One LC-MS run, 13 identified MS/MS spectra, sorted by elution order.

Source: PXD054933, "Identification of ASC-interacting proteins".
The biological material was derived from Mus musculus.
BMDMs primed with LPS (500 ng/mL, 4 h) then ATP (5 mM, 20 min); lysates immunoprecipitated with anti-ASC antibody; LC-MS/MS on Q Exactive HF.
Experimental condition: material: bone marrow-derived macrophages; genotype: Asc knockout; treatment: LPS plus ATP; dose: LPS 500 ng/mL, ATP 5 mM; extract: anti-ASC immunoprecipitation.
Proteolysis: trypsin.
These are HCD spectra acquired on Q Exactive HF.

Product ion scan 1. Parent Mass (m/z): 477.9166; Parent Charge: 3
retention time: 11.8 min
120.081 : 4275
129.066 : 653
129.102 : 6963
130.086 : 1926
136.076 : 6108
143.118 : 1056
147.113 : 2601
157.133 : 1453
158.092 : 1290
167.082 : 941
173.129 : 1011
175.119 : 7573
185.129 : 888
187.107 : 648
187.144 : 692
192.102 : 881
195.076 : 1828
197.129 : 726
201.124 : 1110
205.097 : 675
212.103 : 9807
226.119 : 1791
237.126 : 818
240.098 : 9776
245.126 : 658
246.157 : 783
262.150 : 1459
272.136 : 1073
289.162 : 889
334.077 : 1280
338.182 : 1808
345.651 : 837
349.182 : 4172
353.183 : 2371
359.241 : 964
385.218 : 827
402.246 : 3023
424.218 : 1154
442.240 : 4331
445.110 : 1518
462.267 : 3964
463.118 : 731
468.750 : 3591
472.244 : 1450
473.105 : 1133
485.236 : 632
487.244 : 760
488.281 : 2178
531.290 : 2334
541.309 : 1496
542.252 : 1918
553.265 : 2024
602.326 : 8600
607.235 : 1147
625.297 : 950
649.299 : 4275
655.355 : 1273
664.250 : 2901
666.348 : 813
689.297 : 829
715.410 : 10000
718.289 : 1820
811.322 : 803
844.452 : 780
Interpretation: RGLDVNKC[+58.0055]EIAR, fairly high
Source protein: Coronin-1C (Coro1c, Q9WUM4); Protein positions: 323-334; Organism: Mus musculus
Matched peaks: 158.09 = y_1-NH3 | 175.12 = y_1 | 246.16 = y_2 | 262.15 = b_5-H2O²⁺ | 359.24 = y_3 | 442.24 = b_4 | 472.24 = precursor-NH3³⁺ | 487.24 = y_8-NH3²⁺ | 488.28 = y_4 | 541.31 = b_5 | 553.27 = y_9²⁺ | 649.30 = y_5 | 655.36 = b_6

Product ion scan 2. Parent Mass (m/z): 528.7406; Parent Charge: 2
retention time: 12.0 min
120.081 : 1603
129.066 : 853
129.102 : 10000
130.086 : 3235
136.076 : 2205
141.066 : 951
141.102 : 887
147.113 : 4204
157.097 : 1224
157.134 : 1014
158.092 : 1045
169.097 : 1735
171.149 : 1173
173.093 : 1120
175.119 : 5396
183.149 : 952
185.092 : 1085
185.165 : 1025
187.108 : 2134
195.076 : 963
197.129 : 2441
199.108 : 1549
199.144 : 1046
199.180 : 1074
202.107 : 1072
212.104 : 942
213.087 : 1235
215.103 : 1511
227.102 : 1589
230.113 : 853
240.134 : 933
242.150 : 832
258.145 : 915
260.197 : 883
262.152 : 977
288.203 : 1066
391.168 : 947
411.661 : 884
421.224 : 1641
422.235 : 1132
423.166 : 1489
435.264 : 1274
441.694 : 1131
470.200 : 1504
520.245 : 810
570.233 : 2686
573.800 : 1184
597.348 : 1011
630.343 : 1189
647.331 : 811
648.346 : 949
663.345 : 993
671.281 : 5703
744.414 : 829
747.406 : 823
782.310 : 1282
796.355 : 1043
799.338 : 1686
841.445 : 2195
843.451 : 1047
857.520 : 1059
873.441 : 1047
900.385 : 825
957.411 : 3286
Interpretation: VGTQTFC[+58.0055]SR, fairly high
Source protein: Extended synaptotagmin-1 (Esyt1, Q3U7R1); Protein positions: 354-362; Organism: Mus musculus
Matched peaks: 120.08 = imm(F) | 129.10 = a_2 | 157.10 = b_2 | 158.09 = y_1-NH3 | 175.12 = y_1 | 212.10 = internal TQ-H2O | 230.11 = internal TQ | 240.13 = b_3-H2O | 258.15 = b_3 | 262.15 = y_2 | 391.17 = y_6-H2O²⁺ | 423.17 = y_3 | 441.69 = y_7-H2O²⁺ | 470.20 = y_8-H2O²⁺ | 570.23 = y_4 | 671.28 = y_5 | 782.31 = y_6-NH3 | 799.34 = y_6 | 900.39 = y_7 | 957.41 = y_8

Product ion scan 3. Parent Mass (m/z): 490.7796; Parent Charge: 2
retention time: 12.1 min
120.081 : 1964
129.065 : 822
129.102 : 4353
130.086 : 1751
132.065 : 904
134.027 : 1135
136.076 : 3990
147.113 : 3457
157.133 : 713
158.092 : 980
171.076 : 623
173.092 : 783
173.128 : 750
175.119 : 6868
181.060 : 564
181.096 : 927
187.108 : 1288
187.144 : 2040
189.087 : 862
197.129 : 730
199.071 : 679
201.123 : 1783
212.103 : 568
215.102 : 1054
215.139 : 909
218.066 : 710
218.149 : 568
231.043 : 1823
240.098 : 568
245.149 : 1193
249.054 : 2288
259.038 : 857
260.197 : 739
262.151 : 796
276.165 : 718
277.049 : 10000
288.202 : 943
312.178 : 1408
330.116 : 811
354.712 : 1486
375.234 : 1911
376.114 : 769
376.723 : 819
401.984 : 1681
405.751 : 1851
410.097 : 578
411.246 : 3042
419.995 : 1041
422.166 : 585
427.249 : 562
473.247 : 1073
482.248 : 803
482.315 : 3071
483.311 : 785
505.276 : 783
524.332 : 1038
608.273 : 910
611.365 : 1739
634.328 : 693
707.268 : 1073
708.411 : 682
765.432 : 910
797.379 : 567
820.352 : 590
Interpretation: DLHNQIIK, fairly high
Calculated mass: 979.5451 Da; Precursor error: -0.4 ppm; Bond coverage: 4 of 7; Source protein: Unconventional myosin-IXb (Myo9b, Q9QY06); Protein positions: 741-748; Organism: Mus musculus; Order not fixed by the main ion series: D1-L2, H3-Q5
Matched peaks: 129.10 = y_1-H2O | 130.09 = y_1-NH3 | 147.11 = y_1 | 201.12 = a_2 | 260.20 = y_2 | 376.72 = y_6²⁺ | 608.27 = b_5

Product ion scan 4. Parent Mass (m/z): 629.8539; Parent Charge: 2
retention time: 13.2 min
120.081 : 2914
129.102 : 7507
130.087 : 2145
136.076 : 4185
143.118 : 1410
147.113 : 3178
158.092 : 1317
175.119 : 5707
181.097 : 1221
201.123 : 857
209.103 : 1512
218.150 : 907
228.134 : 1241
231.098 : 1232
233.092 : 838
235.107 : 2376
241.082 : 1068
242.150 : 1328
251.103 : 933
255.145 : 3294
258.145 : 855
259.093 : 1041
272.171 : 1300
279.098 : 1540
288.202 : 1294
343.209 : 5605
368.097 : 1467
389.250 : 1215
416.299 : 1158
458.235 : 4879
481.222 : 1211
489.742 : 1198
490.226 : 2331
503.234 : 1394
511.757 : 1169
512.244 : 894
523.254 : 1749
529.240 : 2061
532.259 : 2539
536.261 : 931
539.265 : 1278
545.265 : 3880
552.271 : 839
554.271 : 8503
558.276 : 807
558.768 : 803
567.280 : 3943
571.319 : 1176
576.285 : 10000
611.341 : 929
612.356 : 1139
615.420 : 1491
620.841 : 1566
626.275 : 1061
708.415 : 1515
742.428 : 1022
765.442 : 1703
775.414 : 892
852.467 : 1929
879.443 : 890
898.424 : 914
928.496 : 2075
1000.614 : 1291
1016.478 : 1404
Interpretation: EEASNILLNKK, fairly high
Calculated mass: 1257.6929 Da; Precursor error: +0.3 ppm; Bond coverage: 4 of 10; Source protein: Unconventional myosin-If (Myo1f, P70248); Protein positions: 718-728; Organism: Mus musculus; Order not fixed by the main ion series: A3-I6, N9-K10
Matched peaks: 129.10 = y_1-H2O | 130.09 = y_1-NH3 | 147.11 = y_1 | 231.10 = a_2 | 241.08 = b_2-H2O | 259.09 = b_2 | 389.25 = y_3 | 615.42 = y_5 | 620.84 = precursor-H2O²⁺ | 626.28 = b_6-H2O | 1000.61 = y_9

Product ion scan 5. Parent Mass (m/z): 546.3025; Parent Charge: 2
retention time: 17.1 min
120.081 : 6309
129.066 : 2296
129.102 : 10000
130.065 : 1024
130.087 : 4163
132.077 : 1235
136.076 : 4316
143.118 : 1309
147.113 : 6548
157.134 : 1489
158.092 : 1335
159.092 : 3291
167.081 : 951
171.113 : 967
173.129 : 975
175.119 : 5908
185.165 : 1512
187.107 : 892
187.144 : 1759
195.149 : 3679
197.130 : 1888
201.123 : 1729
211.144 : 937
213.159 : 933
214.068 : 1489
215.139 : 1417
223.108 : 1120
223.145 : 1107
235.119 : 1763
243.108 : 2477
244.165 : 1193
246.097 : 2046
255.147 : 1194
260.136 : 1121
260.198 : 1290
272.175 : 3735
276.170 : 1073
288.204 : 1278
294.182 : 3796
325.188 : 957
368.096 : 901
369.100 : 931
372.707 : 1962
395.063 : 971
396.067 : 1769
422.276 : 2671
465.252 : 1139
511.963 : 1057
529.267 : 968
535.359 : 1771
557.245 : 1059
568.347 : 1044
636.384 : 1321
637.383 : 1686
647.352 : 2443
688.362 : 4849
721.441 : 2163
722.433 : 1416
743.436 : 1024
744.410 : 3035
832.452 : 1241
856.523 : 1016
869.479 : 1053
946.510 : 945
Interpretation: GANQWIKFK, high
Calculated mass: 1090.5924 Da; Precursor error: -1.8 ppm; Bond coverage: 7 of 8; Source protein: Pyruvate dehydrogenase E1 component subunit alpha, somatic form, mitochondrial (Pdha1, P35486); Protein positions: 379-387; Organism: Mus musculus; Order not fixed by the main ion series: G1-A2
Matched peaks: 120.08 = imm(F) | 129.07 = b_2 | 129.10 = y_1-H2O | 130.09 = y_1-NH3 | 147.11 = y_1 | 159.09 = imm(W) | 243.11 = b_3 | 276.17 = y_2-H2O | 294.18 = y_2 | 422.28 = y_3 | 535.36 = y_4 | 557.25 = b_5 | 721.44 = y_5 | 946.51 = y_7-NH3

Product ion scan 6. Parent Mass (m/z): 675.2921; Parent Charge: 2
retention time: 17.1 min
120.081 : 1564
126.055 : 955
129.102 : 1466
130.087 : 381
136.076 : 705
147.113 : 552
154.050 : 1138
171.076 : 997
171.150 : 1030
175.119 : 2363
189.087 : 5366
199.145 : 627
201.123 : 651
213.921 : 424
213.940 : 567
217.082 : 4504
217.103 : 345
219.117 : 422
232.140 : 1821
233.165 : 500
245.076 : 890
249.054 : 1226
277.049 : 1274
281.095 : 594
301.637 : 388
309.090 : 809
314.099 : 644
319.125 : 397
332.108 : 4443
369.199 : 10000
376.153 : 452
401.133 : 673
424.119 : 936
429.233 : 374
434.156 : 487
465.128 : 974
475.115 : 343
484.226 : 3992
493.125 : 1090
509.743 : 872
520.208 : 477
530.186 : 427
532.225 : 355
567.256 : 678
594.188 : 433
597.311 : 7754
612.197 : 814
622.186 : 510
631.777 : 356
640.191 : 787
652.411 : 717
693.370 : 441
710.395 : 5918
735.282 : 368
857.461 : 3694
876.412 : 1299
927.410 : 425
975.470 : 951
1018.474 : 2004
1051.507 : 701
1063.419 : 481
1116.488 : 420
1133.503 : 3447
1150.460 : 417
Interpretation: SEDC[+58.0055]FILDHGR, fairly high
Source protein: Gelsolin (Gsn, P13020); Protein positions: 326-336; Organism: Mus musculus
Matched peaks: 120.08 = imm(F) | 175.12 = y_1 | 189.09 = a_2 | 217.08 = b_2 | 232.14 = y_2 | 245.08 = internal ED | 249.05 = internal DC[+58.0055]-CO | 277.05 = internal DC[+58.0055] | 281.10 = internal C[+58.0055]F-CO | 309.09 = internal C[+58.0055]F | 314.10 = b_3-H2O | 332.11 = b_3 | 369.20 = y_3 | 424.12 = internal DC[+58.0055]F | 429.23 = y_7²⁺ | 465.13 = a_4 | 475.12 = b_4-H2O | 484.23 = y_4 | 493.13 = b_4 | 509.74 = y_8²⁺ | 567.26 = y_9²⁺ | 597.31 = y_5 | 612.20 = a_5 | 622.19 = b_5-H2O | 631.78 = y_10²⁺ | 640.19 = b_5 | 693.37 = y_6-NH3 | 710.40 = y_6 | 857.46 = y_7 | 1018.47 = y_8 | 1116.49 = y_9-NH3 | 1133.50 = y_9

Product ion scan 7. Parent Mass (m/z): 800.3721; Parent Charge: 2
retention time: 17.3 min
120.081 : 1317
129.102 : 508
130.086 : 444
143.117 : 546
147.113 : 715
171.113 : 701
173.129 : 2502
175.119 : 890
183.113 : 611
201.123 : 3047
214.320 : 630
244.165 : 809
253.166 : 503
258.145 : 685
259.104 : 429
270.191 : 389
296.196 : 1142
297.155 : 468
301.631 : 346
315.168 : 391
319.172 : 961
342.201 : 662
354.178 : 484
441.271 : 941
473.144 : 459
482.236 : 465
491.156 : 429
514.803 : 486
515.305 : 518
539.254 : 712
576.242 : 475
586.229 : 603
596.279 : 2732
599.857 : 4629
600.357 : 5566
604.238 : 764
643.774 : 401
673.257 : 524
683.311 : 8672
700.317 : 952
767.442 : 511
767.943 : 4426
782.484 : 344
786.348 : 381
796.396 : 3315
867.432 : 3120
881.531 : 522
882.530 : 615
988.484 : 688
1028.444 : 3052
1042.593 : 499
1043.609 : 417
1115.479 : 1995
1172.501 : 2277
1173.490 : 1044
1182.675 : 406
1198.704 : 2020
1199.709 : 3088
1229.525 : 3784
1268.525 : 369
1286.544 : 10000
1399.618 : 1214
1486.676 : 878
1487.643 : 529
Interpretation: ISIGGGSC[+58.0055]AISGGYGSR, fairly high
Matched peaks: 143.12 = internal IG-CO | 171.11 = internal IG | 173.13 = a_2 | 175.12 = y_1 | 183.11 = b_2-H2O | 201.12 = b_2 | 258.15 = internal SIG | 259.10 = internal GGGS | 296.20 = b_3-H2O | 315.17 = internal SIGG | 319.17 = y_3 | 482.24 = y_4 | 539.25 = y_5 | 596.28 = y_6 | 643.77 = y_14²⁺ | 683.31 = y_7 | 700.32 = y_15²⁺ | 786.35 = b_9-H2O | 796.40 = y_8 | 867.43 = y_9 | 1028.44 = y_10 | 1115.48 = y_11 | 1172.50 = y_12 | 1229.53 = y_13 | 1268.53 = y_14-H2O | 1286.54 = y_14 | 1399.62 = y_15

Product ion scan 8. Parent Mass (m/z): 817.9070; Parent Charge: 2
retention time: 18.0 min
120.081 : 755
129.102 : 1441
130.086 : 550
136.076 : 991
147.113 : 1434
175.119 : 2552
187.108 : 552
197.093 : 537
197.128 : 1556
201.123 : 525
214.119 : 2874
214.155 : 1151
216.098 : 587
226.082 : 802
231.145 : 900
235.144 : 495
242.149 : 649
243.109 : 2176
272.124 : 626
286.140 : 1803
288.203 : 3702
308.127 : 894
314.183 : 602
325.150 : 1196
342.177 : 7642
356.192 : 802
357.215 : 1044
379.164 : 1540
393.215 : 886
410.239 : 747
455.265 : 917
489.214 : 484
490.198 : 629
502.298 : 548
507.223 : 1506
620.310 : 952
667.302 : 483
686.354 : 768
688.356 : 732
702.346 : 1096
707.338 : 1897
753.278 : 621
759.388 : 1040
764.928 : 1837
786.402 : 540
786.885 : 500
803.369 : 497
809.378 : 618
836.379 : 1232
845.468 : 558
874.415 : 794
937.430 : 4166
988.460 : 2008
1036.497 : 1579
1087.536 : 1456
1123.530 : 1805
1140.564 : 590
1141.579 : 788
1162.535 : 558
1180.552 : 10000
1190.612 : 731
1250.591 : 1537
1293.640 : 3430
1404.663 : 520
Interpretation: VNQIGSVTESLQAC[+58.0055]K, fairly high / VNQIGSVTESIQAC[+58.0055]K, very low
Matched peaks (best match): 129.10 = y_1-H2O | 130.09 = y_1-NH3 | 147.11 = y_1 | 187.11 = internal SV | 197.09 = b_2-NH3 | 201.12 = internal VT | 214.12 = b_2 | 214.16 = internal QI-CO | 242.15 = internal QI | 243.11 = internal NQ | 308.13 = y_2 | 314.18 = a_3 | 325.15 = b_3-NH3 | 342.18 = b_3 | 356.19 = internal NQI | 357.22 = internal IGSV | 379.16 = y_3 | 455.27 = b_4 | 489.21 = y_4-H2O | 490.20 = y_4-NH3 | 507.22 = y_4 | 620.31 = y_5 | 702.35 = y_13-H2O²⁺ | 707.34 = y_6 | 836.38 = y_7 | 937.43 = y_8 | 1036.50 = y_9 | 1123.53 = y_10 | 1162.54 = y_11-H2O | 1180.55 = y_11 | 1293.64 = y_12 | 1404.66 = y_13-NH3

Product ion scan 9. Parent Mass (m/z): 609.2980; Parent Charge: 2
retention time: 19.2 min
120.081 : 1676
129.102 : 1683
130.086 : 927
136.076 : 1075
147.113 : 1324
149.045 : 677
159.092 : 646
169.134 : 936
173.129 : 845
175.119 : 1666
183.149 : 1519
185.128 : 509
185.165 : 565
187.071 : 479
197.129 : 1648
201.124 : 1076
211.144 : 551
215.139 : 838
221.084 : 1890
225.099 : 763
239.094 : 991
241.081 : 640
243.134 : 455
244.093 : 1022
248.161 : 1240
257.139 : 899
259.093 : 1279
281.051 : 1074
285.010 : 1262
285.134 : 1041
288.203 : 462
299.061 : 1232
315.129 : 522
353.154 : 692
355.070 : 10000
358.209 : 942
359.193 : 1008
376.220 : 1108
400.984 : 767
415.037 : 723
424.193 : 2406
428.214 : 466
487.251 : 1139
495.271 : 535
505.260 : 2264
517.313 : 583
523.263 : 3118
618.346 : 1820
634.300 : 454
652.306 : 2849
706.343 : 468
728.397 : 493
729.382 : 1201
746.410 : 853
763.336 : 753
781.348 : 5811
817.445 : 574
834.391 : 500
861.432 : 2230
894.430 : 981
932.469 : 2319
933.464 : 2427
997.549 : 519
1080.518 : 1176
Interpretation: HFVQWC[+58.0055]ALR, fairly high
Source protein: Deoxynucleoside triphosphate triphosphohydrolase SAMHD1 (Samhd1, Q60710); Protein positions: 610-618; Organism: Mus musculus
Matched peaks: 120.08 = imm(F) | 159.09 = imm(W) | 175.12 = y_1 | 257.14 = a_2 | 285.13 = b_2 | 288.20 = y_2 | 706.34 = y_5 | 834.39 = y_6 | 933.46 = y_7 | 1080.52 = y_8

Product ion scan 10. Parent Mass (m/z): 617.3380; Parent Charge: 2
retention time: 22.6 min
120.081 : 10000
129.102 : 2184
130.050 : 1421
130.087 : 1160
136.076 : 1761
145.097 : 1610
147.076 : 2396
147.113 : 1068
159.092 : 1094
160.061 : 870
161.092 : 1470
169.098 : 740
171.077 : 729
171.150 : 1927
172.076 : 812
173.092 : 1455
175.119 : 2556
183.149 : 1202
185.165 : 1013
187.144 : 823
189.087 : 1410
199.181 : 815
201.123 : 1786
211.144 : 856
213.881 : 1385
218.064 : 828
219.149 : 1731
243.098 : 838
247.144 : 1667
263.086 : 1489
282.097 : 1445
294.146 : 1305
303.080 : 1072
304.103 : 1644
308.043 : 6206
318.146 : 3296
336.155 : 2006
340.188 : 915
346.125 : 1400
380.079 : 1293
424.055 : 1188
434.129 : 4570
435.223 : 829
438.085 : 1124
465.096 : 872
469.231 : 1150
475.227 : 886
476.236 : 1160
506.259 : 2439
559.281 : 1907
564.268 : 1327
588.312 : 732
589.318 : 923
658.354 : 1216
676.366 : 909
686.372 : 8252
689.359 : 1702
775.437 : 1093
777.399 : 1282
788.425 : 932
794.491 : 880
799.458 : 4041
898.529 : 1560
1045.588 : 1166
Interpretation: TSFVLPLEEAK, high
Calculated mass: 1232.6653 Da; Precursor error: -3.1 ppm; Bond coverage: 7 of 10; Source protein: S-adenosylmethionine-dependent nucleotide dehydratase RSAD2 (Rsad2, Q8CBB9); Protein positions: 97-107; Organism: Mus musculus; Order not fixed by the main ion series: T1-S2, E8-A10
Matched peaks: 120.08 = imm(F) | 129.10 = y_1-H2O | 130.09 = y_1-NH3 | 147.11 = y_1 | 161.09 = a_2 | 171.08 = b_2-H2O | 189.09 = b_2 | 201.12 = y_2-NH3 | 318.15 = b_3-H2O | 336.16 = b_3 | 340.19 = internal PLE | 435.22 = b_4 | 469.23 = internal PLEE | 476.24 = y_4 | 589.32 = y_5 | 686.37 = y_6 | 799.46 = y_7 | 898.53 = y_8 | 1045.59 = y_9

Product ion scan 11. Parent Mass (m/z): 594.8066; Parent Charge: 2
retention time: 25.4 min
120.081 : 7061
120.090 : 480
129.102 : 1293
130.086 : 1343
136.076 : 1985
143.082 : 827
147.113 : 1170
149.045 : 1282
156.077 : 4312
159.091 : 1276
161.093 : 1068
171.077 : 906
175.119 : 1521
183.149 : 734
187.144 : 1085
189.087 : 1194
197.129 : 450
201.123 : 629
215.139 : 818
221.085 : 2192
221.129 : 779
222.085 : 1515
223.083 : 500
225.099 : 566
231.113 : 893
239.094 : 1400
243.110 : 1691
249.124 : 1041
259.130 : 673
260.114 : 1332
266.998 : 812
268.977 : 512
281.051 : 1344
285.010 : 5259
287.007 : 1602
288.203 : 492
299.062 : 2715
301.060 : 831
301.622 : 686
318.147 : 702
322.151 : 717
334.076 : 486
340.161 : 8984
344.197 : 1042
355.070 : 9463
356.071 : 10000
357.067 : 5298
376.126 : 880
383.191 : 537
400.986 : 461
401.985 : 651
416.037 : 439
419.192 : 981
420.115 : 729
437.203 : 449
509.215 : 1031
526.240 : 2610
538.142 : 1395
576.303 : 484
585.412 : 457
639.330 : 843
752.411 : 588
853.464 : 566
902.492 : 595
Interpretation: STFTLLWPSH, high
Calculated mass: 1187.5975 Da; Precursor error: +1.0 ppm; Bond coverage: 8 of 9; Source protein: Unconventional myosin-Ig (Myo1g, Q5SUA5); Protein positions: 1015-1024; Organism: Mus musculus; Order not fixed by the main ion series: S1-T2
Matched peaks: 120.08 = imm(F) | 156.08 = y_1 | 159.09 = imm(W) | 161.09 = a_2 | 171.08 = b_2-H2O | 189.09 = b_2 | 225.10 = y_2-H2O | 243.11 = y_2 | 318.15 = b_3-H2O | 322.15 = y_3-H2O | 340.16 = y_3 | 419.19 = b_4-H2O | 437.20 = b_4 | 526.24 = y_4 | 639.33 = y_5 | 752.41 = y_6 | 853.46 = y_7

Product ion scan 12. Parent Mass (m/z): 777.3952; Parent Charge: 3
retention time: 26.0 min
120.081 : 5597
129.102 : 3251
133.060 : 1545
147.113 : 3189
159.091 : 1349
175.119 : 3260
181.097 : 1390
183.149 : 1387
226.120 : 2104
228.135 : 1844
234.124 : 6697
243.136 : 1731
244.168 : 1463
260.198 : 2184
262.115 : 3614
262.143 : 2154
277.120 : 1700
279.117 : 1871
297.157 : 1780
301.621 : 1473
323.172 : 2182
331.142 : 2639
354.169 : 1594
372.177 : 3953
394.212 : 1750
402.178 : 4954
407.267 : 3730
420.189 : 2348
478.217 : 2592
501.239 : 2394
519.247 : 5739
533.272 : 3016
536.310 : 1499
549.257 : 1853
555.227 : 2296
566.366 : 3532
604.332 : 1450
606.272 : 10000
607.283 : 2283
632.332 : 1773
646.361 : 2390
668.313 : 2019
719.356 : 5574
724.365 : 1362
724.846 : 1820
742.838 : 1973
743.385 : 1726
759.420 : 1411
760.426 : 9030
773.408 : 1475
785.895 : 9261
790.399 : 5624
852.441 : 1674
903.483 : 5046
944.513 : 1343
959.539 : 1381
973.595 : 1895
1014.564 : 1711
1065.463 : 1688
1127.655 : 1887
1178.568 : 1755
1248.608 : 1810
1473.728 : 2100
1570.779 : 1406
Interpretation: NFSAIINPPQAC[+58.0055]ILAIGASEDK, fairly high
Source protein: Dihydrolipoyllysine-residue acetyltransferase component of pyruvate dehydrogenase complex, mitochondrial (Dlat, Q8BMF4); Protein positions: 570-591; Organism: Mus musculus
Matched peaks: 120.08 = imm(F) | 129.10 = y_1-H2O | 147.11 = y_1 | 226.12 = internal PQ | 228.14 = internal IN | 234.12 = a_2 | 262.12 = b_2 | 262.14 = y_2 | 297.16 = internal PQA | 323.17 = internal PPQ | 331.14 = b_3-H2O | 394.21 = internal PPQA | 402.18 = b_4-H2O | 420.19 = b_4 | 478.22 = y_4 | 533.27 = b_5 | 549.26 = y_5 | 555.23 = internal PPQAC[+58.0055] | 606.27 = y_6 | 646.36 = b_6 | 668.31 = internal PPQAC[+58.0055]I | 719.36 = y_7 | 743.39 = b_7-NH3 | 785.90 = y_15²⁺ | 790.40 = y_8 | 903.48 = y_9 | 1248.61 = y_12 | 1473.73 = y_14 | 1570.78 = y_15

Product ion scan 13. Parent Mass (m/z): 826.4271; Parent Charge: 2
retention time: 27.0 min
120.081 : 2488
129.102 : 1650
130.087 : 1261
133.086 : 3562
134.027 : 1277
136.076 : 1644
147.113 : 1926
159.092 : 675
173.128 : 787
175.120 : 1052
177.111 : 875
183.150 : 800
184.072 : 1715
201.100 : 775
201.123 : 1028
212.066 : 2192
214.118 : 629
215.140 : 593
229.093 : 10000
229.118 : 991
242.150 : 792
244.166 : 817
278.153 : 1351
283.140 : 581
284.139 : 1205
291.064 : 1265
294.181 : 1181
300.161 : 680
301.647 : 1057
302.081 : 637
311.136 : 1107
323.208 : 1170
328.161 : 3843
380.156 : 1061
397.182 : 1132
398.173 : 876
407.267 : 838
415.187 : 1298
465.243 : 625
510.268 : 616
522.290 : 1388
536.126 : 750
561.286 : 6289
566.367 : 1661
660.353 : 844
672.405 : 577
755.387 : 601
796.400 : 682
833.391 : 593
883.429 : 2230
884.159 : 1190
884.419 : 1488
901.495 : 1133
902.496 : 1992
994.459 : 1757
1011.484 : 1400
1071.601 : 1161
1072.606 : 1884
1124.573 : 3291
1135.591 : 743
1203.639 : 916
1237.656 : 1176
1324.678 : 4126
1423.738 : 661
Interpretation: NNVSLLQSC[+58.0055]IDLFK, fairly high
Source protein: Sorting nexin-5 (Snx5, Q9D8U8); Protein positions: 389-402; Organism: Mus musculus
Matched peaks: 120.08 = imm(F) | 129.10 = y_1-H2O | 130.09 = y_1-NH3 | 147.11 = y_1 | 173.13 = internal SL-CO | 201.10 = a_2 | 201.12 = internal SL | 212.07 = b_2-NH3 | 214.12 = internal NV | 229.09 = b_2 | 229.12 = internal ID | 242.15 = internal LQ | 294.18 = y_2 | 300.16 = a_3 | 311.14 = b_3-NH3 | 328.16 = b_3 | 397.18 = b_4-H2O | 398.17 = b_4-NH3 | 407.27 = y_3 | 415.19 = b_4 | 510.27 = b_5-H2O | 522.29 = y_4 | 796.40 = y_6 | 883.43 = y_7 | 994.46 = y_8-NH3 | 1011.48 = y_8 | 1124.57 = y_9 | 1237.66 = y_10 | 1324.68 = y_11 | 1423.74 = y_12